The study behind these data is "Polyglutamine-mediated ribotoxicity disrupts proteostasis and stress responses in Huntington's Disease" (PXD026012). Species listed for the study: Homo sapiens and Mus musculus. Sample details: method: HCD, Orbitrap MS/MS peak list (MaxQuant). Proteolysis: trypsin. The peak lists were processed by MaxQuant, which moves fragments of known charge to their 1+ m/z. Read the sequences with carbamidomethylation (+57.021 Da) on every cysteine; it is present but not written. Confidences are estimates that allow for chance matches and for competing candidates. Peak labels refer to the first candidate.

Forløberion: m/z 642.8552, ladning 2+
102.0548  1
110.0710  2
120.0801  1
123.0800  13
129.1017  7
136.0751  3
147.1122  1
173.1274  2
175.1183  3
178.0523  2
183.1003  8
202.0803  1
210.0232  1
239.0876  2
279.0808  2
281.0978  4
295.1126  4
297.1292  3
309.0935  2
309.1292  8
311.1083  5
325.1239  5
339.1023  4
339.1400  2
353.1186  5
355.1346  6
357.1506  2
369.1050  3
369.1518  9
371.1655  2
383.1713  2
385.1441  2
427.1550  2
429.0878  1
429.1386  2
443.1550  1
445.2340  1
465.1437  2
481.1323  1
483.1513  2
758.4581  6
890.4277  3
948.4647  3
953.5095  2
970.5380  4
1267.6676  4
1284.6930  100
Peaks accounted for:
175.1183 → y(1) +R
758.4581 → y(6)
970.5380 → y(8) +PD
202.0803 → b(2) +NS
953.5095 → y(8)-NH3
Proposed sequence: NSLPDSVQIRR
Confidence: strong
Modified residues: none; Formula: C53H93N19O18; Theoretical neutral mass: 1283.6946 Da; Explained intensity: 6%; Bonds covered: 4 of 10; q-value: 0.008; Source protein: Eukaryotic translation initiation factor 6 (Eif6, O55135); Residues: 86-96; Organism: Mus musculus